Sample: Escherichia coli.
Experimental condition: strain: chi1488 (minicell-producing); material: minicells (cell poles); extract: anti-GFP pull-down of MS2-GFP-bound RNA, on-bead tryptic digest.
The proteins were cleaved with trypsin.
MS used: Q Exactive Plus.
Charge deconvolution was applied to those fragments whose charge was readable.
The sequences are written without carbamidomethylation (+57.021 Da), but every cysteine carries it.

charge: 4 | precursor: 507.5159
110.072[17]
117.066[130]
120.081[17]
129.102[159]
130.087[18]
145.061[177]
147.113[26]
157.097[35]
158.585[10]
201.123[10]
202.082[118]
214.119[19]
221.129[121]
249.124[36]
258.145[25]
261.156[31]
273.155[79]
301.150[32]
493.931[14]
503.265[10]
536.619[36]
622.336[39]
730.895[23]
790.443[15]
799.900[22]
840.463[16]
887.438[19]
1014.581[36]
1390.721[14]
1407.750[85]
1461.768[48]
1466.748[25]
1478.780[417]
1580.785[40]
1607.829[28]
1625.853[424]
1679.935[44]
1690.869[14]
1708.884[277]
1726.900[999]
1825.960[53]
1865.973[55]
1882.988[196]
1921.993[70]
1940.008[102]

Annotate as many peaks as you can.
147.113 is y1 +K, 261.156 is y2 +N, 840.463 is y7, 1407.750 is y12, 1478.780 is y13 +A, 1625.853 is y14 +F, 1726.900 is y15 +T, 1825.960 is y16 +V, 1882.988 is y17 +G, 1940.008 is y18 +G, 145.061 is b2 +SG, 202.082 is b3 +G, 301.150 is b4 +V, 129.102 is y1-H2O, 130.087 is y1-NH3, 1390.721 is y12-NH3, 1461.768 is y13-NH3, 730.895 is y13-H2O 2+, 1607.829 is y14-H2O, 1708.884 is y15-H2O, 1865.973 is y17-NH3, 1921.993 is y18-H2O, 117.066 is a2, 273.155 is a4, 157.097 is internal GV, 201.123 is internal VT, 214.119 is internal VN, 221.129 is internal TF-CO, 249.124 is internal TF, 258.145 is internal GVT, 110.072 is immonium H, 120.081 is immonium F

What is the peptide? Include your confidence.
SGGVTFAARPQDHSQKVNK (very high, 99%)

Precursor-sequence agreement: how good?
The error is 0.0 ppm relative to the theoretical m/z of 507.5159.

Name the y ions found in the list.
y1, y2, y7, y12, y13, y14, y15, y16, y17 and y18.

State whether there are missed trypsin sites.
n = 1; after K16.